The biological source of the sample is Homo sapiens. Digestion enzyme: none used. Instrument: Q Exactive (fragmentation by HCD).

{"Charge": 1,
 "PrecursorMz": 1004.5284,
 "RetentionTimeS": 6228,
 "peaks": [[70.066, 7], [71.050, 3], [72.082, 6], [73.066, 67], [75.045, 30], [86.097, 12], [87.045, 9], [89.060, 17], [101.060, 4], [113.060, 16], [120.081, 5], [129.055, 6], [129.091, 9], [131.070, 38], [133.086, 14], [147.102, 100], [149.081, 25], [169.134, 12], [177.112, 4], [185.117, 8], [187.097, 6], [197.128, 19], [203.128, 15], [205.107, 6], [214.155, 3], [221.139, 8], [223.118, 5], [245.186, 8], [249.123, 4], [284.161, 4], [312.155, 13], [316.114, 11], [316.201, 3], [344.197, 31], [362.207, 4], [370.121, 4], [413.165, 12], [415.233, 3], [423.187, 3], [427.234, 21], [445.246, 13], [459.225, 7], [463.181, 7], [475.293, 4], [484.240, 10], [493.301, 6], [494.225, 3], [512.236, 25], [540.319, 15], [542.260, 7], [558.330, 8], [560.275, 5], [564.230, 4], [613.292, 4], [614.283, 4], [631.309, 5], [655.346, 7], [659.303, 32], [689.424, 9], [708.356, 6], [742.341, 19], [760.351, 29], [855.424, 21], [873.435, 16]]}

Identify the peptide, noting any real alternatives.
AEDPVFTIL
Chance of being right: 99%

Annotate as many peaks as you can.
immonium P at 70.066; immonium V at 72.082; immonium L/I at 86.097; immonium F at 120.081; y2 at 245.186; int(DPV) at 312.155; b3 at 316.114; int(PVF) at 344.197; int(FTI) at 362.207; b4 at 413.165; int(PVFT) at 445.246; int(DPVF) at 459.225; y4-18 at 475.293; a5 at 484.240; y4 at 493.301; b5-18 at 494.225; b5 at 512.236; int(PVFTI) at 558.330; a6 at 631.309; b6 at 659.303; y6 at 689.424; b7-18 at 742.341; b7 at 760.351; b8-18 at 855.424; b8 at 873.435

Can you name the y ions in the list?
y2, y4 and y6.

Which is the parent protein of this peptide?
UPF0449 protein C19orf25 (C19orf25, Q9UFG5), residues 32 to 40.

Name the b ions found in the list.
b3, b4, b5, b6, b7 and b8.